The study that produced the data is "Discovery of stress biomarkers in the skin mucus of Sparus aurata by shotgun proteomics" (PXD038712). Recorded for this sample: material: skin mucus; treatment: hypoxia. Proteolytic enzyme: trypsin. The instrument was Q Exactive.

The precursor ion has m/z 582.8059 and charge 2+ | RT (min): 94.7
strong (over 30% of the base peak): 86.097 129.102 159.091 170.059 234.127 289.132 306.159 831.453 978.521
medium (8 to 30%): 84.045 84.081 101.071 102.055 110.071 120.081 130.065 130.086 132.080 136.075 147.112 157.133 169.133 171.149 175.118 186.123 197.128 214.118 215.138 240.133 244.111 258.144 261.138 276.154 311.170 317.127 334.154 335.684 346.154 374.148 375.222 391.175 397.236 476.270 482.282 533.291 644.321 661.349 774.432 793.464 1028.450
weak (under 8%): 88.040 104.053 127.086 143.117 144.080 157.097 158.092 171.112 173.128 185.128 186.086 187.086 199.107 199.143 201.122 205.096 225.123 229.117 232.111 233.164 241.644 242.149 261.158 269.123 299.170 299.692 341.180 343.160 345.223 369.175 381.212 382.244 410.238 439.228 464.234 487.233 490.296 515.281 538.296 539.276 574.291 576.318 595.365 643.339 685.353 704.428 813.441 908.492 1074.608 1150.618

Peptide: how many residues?
It has 10 residues.

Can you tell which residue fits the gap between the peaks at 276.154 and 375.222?
Observed 99.068, residue mass 99.068, matched to valine (V).

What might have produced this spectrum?
WFGLQGTVEK
Match probability: 0.99
Runners-up: none close

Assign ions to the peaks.
84.045 Imm-E-H2O; 84.081 Imm-K-NH3; 86.097 Imm-L/I; 101.071 Imm-Q; 102.055 Imm-E; 120.081 Imm-F; 129.102 y1-H2O; 130.086 y1-NH3; 147.112 y1; 159.091 Imm-W; 258.144 y2-H2O; 276.154 y2; 299.170 internal GLQ; 306.159 a2; 334.154 b2; 375.222 y3; 391.175 b3; 476.270 y4; 515.281 y5-H2O; 533.291 y5; 574.291 p-NH3^2; 643.339 y6-H2O; 644.321 y6-NH3; 661.349 y6; 774.432 y7; 813.441 y8-H2O; 831.453 y8; 978.521 y9

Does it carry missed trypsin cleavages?
Missed cleavages: none.